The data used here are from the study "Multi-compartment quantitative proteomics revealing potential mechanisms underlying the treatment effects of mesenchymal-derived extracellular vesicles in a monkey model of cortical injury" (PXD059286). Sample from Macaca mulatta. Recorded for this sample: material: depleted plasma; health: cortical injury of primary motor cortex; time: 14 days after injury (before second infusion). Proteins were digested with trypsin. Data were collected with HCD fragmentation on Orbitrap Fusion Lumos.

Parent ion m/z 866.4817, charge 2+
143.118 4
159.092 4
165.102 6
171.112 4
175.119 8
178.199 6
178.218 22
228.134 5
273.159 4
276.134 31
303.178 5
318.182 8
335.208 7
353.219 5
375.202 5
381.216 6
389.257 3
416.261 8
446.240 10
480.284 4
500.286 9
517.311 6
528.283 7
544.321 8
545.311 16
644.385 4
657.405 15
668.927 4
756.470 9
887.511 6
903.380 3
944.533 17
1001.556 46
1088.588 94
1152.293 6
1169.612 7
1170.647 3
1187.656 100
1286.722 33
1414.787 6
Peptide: GLFQVVSGGMVLQLQR (confidence 0.99)
Error: -0.8 ppm; Observed mass: 1730.949 Da
Assignments: 143.12: a_2, 171.11: b_2, 175.12: y_1, 228.13: internal QV, 276.13: internal FQ, 303.18: y_2, 318.18: b_3, 375.20: internal FQV, 416.26: y_3, 446.24: b_4, 517.31: a_5, 528.28: b_5-NH3, 544.32: y_4, 545.31: b_5, 657.41: y_5, 756.47: y_6, 887.51: y_7, 944.53: y_8, 1001.56: y_9, 1088.59: y_10, 1187.66: y_11, 1286.72: y_12, 1414.79: y_13